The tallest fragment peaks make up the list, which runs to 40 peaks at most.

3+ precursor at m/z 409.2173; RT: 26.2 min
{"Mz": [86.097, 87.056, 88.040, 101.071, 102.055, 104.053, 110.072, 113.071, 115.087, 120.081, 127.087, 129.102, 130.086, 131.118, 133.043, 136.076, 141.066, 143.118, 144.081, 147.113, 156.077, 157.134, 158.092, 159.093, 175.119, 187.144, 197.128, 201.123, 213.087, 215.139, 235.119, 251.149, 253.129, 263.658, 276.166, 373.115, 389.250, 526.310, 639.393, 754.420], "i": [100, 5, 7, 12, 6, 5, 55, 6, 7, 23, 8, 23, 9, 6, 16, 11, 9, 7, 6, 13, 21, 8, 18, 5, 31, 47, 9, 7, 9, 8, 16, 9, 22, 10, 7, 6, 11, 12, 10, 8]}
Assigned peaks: Imm-L/I = 86.10, Imm-D = 88.04, Imm-H = 110.07, Imm-C(cam) = 133.04, y1-NH3 = 158.09, y1 = 175.12, a2 = 187.14, b2-H2O = 197.13, PD internal = 213.09, b2 = 215.14, LH internal = 251.15, y4(2+) = 263.66, y2 = 276.17, C(+57.02)PD internal = 373.12, y3 = 389.25, y4 = 526.31, y5 = 639.39, y6 = 754.42
Potential peptides: {"TLC(+57.02)PDLHITR": "very high"}
PTMs: carbamidomethylation on C3; Molecular formula: C52H88N16O16S; Calculated mass: 1224.6285 Da; Error: +1.3 ppm; Share of listed intensity explained: 61%; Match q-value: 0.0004; Observed mass: 1224.630 Da

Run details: Enzyme: trypsin. Frag. method: HCD.